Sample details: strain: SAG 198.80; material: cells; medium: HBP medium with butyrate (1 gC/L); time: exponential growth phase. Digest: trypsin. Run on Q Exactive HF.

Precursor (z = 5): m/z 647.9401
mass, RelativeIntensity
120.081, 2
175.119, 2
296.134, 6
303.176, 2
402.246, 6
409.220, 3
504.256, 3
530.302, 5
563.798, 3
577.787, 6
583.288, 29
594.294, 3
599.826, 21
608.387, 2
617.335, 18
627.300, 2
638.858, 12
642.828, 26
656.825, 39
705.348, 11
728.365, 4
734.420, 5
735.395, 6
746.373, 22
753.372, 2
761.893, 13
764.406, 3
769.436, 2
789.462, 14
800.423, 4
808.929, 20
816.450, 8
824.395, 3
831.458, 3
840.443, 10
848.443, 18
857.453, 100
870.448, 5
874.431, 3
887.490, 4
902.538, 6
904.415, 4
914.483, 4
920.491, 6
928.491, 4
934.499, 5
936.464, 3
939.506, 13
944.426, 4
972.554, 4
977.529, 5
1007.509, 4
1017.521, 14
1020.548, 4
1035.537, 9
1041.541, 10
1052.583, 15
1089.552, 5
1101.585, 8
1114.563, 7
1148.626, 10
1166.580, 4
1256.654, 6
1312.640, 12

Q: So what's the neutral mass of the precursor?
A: By the relation M = (m/z − 1.00728) × 5, M is 3234.664 Da.

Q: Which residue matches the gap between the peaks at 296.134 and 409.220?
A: Measured gap 113.086 versus residue mass 113.084: a match to leucine or isoleucine (L/I).

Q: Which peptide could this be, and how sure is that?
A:
1. SAHLWEGLRDFPLPFGRPLTAQESQVQR - 99%

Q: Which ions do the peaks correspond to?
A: 175.119 = y1 | 303.176 = y2 | 402.246 = y3 | 530.302 = y4 | 617.335 = y5 | 746.373 = y6 | 874.431 = y7 | 1256.654 = y11 | 735.395 = y13^2 | 808.929 = y14^2 | 857.453 = y15^2 | 296.134 = b3 | 409.220 = b4 | 583.288 = b10^2 | 1312.640 = b11 | 656.825 = b11^2 | 705.348 = b12^2 | 761.893 = b13^2 | 764.406 = b20^3 | 728.365 = y6-18 | 800.423 = y14-17^2 | 848.443 = y15-18^2 | 753.372 = b13-17^2 | 120.081 = imm F

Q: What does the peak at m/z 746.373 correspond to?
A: m/z 746.373 represents y6, namely the last 6 residues (ESQVQR), charge 1+.